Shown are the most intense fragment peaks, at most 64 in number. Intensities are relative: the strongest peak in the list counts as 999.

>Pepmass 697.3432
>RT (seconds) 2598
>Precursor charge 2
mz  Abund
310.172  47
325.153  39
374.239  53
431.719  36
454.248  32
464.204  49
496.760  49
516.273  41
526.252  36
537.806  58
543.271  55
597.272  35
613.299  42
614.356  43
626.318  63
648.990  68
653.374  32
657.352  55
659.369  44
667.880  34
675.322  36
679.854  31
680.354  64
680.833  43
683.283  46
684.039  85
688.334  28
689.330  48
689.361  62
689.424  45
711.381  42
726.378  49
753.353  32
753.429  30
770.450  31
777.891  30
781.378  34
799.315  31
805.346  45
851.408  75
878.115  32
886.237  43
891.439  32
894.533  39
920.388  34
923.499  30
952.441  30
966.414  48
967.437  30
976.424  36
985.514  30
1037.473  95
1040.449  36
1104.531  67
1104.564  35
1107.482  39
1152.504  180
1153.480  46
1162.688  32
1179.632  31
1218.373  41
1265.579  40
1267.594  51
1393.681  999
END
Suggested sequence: KLDADWFIDDR
Probability correct: 0.99
Mods: none
Chemical formula: C63H92N16O20
Share of listed intensity explained: 42%
Bonds covered: 6 of 10
Source protein: Hydrolase (D1631_10265, A0A3M7LAY2)
Residues: 89-99
Measured neutral mass: 1392.672 Da
Residues whose order the peaks leave open: W6-D9, D10-R11
Fragment ions: 851.408 (y6), 966.414 (y7), 1037.473 (y8), 1152.504 (y9), 1265.579 (y10), 543.271 (b5), 1104.531 (b9), 526.252 (b5-NH3), 688.334 (precursor-H2O²⁺), 1393.681 (precursor)

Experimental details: Organism of origin: Chryseobacterium nematophagum. Conditions of this sample: material: culture supernatant (secreted proteins); genotype: wild type; time: overnight culture; extract: TCA precipitation. The proteins were cleaved with trypsin. What were the spectra measured on? timsTOF HT.